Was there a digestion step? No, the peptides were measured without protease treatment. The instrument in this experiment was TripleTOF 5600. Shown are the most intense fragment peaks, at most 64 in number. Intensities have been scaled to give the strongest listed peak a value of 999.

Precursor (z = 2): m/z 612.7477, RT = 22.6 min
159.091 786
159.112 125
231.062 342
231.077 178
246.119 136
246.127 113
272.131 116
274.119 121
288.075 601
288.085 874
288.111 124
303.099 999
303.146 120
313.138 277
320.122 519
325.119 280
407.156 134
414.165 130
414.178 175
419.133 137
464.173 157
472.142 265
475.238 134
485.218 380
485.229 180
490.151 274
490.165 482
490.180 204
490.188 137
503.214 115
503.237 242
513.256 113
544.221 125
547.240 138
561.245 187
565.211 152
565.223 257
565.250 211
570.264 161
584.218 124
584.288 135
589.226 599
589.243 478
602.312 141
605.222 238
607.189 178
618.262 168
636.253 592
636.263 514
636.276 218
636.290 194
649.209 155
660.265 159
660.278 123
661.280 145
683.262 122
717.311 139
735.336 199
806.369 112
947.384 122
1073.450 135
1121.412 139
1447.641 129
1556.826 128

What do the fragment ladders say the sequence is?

The precursor ion at m/z 612.7477 carries charge 2+, so its neutral mass is 1223.481 Da.

y ladder from the C-terminus, baseline water + proton = 19.018:
y2 320.122: +301.104 = a gap consistent with D + W
y3 407.156: +87.034 = S
y4 464.173: +57.017 = G
y5 565.223: +101.050 = T
y6 636.263: +71.040 = A
y7 735.336: +99.073 = V
y8 806.369: +71.033 = A
Final y -> MH+: 418.12 = residues not identified by this step

Series: b; read from: N-terminus; start: a proton (1.007):
b2 231.062: +230.055 = perhaps D + D
b3 288.085: +57.023 = G
b5 490.165: +202.080 = a gap consistent with A + M, or C + V, or T + T
b6 589.226: +99.061 = V
b7 660.265: +71.039 = A

b 288.085 plus y 806.369 differs from the neutral mass plus two protons by 131.04 = M

That gives <230.055>GMAVATGS<301.104>; these steps do not settle the rest.

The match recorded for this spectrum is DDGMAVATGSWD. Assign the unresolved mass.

- DD: calculated 230.054, observed 230.055
- WD: calculated 301.106, observed 301.104
The peptide's calculated mass is 1223.476 Da.

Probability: 99%
Fragment assignments:
b3 288.09
W immonium 159.09
b6 589.23
y2 320.12
y6 636.26
b5 490.17
b2 231.06
b5-H2O 472.14
y5 565.22
y7 735.34
y6-H2O 618.26
b7 660.27
y4 464.17
y7-H2O 717.31
b11-H2O 1073.45
y3 407.16
y8 806.37